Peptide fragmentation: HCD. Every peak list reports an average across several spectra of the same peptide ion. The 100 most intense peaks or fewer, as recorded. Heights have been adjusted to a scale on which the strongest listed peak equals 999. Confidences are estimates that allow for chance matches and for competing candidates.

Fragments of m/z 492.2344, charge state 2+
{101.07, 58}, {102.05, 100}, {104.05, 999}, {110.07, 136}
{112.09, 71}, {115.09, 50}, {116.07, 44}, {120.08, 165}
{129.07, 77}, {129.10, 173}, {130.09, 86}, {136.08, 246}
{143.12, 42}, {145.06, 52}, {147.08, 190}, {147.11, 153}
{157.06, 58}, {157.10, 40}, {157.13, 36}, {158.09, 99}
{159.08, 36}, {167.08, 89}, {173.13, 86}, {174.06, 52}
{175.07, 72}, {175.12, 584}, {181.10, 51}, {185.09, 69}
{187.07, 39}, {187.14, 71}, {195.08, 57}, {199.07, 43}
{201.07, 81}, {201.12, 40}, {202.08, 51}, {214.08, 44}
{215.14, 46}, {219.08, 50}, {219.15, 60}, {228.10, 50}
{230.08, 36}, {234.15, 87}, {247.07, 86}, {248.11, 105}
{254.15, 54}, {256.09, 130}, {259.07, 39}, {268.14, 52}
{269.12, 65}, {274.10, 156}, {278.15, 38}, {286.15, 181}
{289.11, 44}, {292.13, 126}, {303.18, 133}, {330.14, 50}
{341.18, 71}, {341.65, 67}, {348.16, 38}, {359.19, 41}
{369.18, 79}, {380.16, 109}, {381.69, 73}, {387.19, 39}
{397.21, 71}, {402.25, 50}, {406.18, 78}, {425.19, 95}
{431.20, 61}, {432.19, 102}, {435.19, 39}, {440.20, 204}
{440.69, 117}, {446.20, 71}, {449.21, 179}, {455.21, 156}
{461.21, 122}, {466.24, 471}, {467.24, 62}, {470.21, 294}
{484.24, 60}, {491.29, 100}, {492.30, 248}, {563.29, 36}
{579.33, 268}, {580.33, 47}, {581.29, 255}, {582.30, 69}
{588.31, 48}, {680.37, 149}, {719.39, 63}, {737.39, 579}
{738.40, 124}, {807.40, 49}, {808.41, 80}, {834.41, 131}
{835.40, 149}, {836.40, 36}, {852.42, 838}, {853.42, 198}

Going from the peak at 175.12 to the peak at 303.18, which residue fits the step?
The separation is 128.06, consistent with glutamine (Q) at residue mass 128.06.

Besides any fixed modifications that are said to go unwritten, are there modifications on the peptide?
Yes, the following: deamidation on N2.

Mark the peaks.
101.07 imm Q | 104.05 imm M | 112.09 imm R-NH3 | 136.08 imm Y | 158.09 y1-NH3 | 159.08 int(GT) | 175.12 y1 | 187.14 int(TI-CO) | 215.14 int(TI) | 219.08 a2 | 247.07 b2 | 256.09 int(N(deam)GT-H2O) | 274.10 int(N(deam)GT) | 286.15 y2-NH3 | 292.13 int(YQ) | 303.18 y2 | 387.19 int(N(deam)GTI) | 449.21 y3-NH3 | 466.24 y3 | 467.24 y3 M+1 | 579.33 y4 | 580.33 y4 M+1 | 680.37 y5 | 719.39 y6-H2O | 737.39 y6 | 738.40 y6 M+1 | 834.41 y7-H2O | 835.40 y7-NH3 | 836.40 y7-NH3 M+1 | 852.42 y7 | 853.42 y7 M+1

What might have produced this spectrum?
MN(deam)GTIYQR
Confidence: very high